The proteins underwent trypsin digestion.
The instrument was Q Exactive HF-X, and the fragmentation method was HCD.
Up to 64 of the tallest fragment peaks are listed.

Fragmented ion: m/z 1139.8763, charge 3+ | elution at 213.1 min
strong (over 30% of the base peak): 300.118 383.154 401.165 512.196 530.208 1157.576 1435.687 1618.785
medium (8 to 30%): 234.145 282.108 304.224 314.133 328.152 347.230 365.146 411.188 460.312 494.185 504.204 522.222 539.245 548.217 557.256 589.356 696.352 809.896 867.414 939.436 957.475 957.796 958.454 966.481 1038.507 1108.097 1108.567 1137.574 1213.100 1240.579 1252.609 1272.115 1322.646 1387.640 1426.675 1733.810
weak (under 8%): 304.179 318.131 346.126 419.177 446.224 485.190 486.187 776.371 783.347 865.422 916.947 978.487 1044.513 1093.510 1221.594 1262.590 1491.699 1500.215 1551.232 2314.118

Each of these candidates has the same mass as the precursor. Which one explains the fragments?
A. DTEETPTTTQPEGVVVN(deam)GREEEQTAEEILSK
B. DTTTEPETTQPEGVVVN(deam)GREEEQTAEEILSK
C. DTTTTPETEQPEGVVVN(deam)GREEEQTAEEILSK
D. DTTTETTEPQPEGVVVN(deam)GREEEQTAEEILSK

B, that is, DTTTEPETTQPEGVVVN(deam)GREEEQTAEEILSK.

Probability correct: 99%
Interpreted peaks:
234.15: y2
347.23: y3
460.31: y4
589.36: y5
1618.79: y14
809.90: y14++
1733.81: y15
867.41: y15++
916.95: y16++
966.48: y17++
1044.51: y19++
2314.12: y21
1157.58: y21++
1221.59: y22++
1272.12: y23++
1322.65: y24++
1435.69: y26++
1500.22: y27++
318.13: b3
419.18: b4
548.22: b5
1387.64: y12-H2O
957.48: y17-H2O++
1213.10: y22-NH3++
1426.68: y26-H2O++
1491.70: y27-NH3++
300.12: b3-H2O
401.17: b4-H2O
530.21: b5-H2O
328.15: TEP internal
557.26: PETTQ internal